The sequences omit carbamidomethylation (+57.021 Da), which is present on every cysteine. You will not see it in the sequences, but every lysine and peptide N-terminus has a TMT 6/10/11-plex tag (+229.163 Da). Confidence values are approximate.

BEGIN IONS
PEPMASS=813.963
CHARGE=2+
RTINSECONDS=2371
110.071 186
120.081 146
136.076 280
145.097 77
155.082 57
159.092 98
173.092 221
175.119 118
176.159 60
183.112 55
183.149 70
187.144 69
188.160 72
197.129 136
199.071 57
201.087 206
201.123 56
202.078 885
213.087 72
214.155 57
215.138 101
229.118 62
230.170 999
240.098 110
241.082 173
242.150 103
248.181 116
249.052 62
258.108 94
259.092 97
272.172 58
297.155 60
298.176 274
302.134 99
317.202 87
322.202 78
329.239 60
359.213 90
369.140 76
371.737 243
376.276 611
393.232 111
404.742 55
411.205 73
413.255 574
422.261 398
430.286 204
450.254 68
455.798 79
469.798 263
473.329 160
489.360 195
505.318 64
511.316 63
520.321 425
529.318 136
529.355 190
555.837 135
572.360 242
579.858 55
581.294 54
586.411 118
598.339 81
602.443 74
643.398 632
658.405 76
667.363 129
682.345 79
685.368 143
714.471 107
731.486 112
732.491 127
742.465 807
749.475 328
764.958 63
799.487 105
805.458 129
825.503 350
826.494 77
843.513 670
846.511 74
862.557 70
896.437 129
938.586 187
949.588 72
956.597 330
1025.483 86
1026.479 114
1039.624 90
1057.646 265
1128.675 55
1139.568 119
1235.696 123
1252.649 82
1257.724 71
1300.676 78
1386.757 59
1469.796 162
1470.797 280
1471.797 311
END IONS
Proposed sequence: YGMTVDELLK
Reliability: very likely
Modifications: only the fixed ones | Calculated monoisotopic mass: 1625.9104 Da | Share of listed intensity explained: 19% | Bond coverage: 9 of 9 | Precursor neutral mass: 1625.911 Da | Residues the ladder does not order: none
Peak labels:
376.276 y1
489.360 y2
602.443 y3
731.486 y4
846.511 y5
393.232 b1
450.254 b2
581.294 b3
682.345 b4
896.437 b6
1025.483 b7
422.261 a2
136.076 Y immonium
230.170 whole tag

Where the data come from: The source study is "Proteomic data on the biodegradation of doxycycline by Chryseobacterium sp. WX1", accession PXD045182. Sample source (organism): Chryseobacterium sp. P567. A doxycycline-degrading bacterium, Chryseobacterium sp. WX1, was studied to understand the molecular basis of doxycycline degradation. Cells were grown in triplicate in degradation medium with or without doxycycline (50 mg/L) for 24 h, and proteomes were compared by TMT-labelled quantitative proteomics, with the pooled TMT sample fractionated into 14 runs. Sample details: strain: WX1; material: cells; time: 24 h; medium: doxycycline degradation medium. The digestion used trypsin. Measured on Orbitrap Exploris 480 (HCD).